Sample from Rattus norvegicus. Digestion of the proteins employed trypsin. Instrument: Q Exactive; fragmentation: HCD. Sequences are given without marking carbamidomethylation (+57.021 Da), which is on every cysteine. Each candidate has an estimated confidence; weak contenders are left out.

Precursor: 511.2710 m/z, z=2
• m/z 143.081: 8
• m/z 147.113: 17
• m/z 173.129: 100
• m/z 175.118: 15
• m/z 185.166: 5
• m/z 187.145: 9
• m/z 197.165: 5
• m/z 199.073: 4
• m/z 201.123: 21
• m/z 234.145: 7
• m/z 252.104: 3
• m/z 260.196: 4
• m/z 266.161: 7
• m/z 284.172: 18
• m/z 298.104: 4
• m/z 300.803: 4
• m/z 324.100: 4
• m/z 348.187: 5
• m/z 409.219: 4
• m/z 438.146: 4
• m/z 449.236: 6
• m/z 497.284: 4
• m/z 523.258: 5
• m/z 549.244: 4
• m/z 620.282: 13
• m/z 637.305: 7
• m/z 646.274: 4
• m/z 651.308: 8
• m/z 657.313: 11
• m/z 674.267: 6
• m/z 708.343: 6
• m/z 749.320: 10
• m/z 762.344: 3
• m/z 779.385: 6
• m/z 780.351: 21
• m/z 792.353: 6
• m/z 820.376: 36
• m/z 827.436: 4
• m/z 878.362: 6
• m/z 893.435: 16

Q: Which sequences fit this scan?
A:
- KLEAMTNSK, high, 99%

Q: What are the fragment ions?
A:
147.11 → y1
234.15 → y2
348.19 → y3
449.24 → y4
651.31 → y6
762.34 → y7-H2O
780.35 → y7
893.44 → y8
Looks chimeric with: EDAANNYAR (2+, m/z 512.23): y1 175.12, y3 409.22, y4 523.26, y5 637.31, y6 708.34